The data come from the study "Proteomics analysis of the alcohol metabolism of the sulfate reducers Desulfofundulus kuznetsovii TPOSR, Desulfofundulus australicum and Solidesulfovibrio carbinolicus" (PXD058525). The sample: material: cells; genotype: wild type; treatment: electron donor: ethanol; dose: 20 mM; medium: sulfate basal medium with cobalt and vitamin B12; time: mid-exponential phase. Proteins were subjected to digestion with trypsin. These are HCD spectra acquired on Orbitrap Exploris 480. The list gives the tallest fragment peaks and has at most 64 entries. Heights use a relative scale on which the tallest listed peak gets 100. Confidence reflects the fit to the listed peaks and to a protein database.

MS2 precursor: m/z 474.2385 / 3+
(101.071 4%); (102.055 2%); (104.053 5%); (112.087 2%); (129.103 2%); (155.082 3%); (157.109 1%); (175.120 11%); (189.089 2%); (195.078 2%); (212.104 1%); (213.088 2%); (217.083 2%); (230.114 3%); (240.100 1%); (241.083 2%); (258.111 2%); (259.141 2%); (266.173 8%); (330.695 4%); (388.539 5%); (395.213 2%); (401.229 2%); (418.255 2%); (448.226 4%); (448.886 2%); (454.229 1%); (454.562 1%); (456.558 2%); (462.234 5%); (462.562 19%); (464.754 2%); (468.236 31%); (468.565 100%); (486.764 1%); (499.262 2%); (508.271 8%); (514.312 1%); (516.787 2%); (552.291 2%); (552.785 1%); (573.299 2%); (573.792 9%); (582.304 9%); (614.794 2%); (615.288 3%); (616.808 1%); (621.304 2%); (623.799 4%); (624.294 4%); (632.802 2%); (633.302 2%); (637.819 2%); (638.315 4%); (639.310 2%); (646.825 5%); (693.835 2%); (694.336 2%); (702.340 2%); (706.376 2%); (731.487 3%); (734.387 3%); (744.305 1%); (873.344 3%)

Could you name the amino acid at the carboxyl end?
Arginine (R).

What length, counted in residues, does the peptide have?
A total of 11 residues.

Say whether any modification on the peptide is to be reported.
No reportable modification.

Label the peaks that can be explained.
y1 = 175.120 | y3 = 418.255 | y4^2 = 266.173 | y5^2 = 330.695 | y6^2 = 395.213 | y8^2 = 516.787 | y9^2 = 582.304 | y9^3 = 388.539 | y10^2 = 646.825 | b2 = 258.111 | b10^2 = 623.799 | y1-H2O = 157.109 | y3-NH3 = 401.229 | y4-NH3 = 514.312 | y7-NH3^2 = 464.754 | y8-NH3^2 = 508.271 | y9-H2O^2 = 573.299 | y9-NH3^2 = 573.792 | y10-H2O^2 = 637.819 | y10-NH3^2 = 638.315 | b2-H2O = 240.100 | b2-NH3 = 241.083 | b6-NH3 = 744.305 | b7-NH3 = 873.344 | b10-H2O^2 = 614.794 | b10-NH3^2 = 615.288 | a1 = 101.071 | a2 = 230.114 | prec-H2O^3 = 468.236 | prec-NH3^3 = 468.565 | Imm-E = 102.055 | Imm-M = 104.053 | Imm-R-NH3 = 112.087

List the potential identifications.
QEMSREELSRR [secure]